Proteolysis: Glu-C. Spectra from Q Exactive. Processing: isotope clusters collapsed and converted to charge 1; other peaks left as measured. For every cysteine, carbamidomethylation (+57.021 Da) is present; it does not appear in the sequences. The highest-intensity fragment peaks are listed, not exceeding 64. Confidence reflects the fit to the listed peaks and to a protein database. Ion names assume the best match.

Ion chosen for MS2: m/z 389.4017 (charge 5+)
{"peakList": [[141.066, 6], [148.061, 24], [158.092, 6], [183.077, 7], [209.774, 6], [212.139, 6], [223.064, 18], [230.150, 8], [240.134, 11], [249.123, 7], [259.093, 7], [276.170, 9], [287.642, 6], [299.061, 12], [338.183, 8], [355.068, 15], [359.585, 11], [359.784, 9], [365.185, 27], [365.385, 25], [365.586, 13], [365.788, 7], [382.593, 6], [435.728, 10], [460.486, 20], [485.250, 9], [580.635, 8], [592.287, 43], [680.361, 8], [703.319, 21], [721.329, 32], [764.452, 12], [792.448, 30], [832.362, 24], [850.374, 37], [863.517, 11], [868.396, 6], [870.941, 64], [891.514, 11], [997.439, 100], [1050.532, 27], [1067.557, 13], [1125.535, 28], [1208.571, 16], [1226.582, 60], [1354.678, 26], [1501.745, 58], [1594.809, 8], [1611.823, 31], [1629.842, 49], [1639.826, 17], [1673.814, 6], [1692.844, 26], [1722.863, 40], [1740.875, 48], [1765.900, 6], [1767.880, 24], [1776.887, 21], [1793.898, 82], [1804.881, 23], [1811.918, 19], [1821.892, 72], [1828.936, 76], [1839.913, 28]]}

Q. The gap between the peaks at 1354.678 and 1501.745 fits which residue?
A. The peaks are 147.067 apart, matching phenylalanine (F) with residue mass 147.068.

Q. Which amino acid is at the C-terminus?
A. Glutamate [E].

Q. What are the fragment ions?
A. 148.061 y1; 592.287 y4; 721.329 y5; 850.374 y6; 997.439 y7; 1125.535 y8; 1226.582 y9; 1354.678 y10; 1501.745 y11; 1629.842 y12; 1828.936 y14; 287.642 y4-H2O 2+; 703.319 y5-H2O; 832.362 y6-H2O; 1208.571 y9-H2O; 1611.823 y12-H2O; 1740.875 y13-NH3; 870.941 y13-NH3 2+; 1811.918 y14-NH3; 158.092 a2; 212.139 int KT-H2O; 230.150 int KT; 259.093 int EE; 276.170 int KF

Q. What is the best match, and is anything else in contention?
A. NAQKFKTKFEECRKE
Assignment confidence: firm

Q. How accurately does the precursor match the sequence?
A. From the calculated m/z, 389.4019, an error of -0.5 ppm follows.

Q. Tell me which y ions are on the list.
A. y1, y4, y5, y6, y7, y8, y9, y10, y11, y12 and y14.

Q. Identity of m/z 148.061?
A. m/z: 148.061 | Ion: y1 | Description: the last residue (E), charge 1+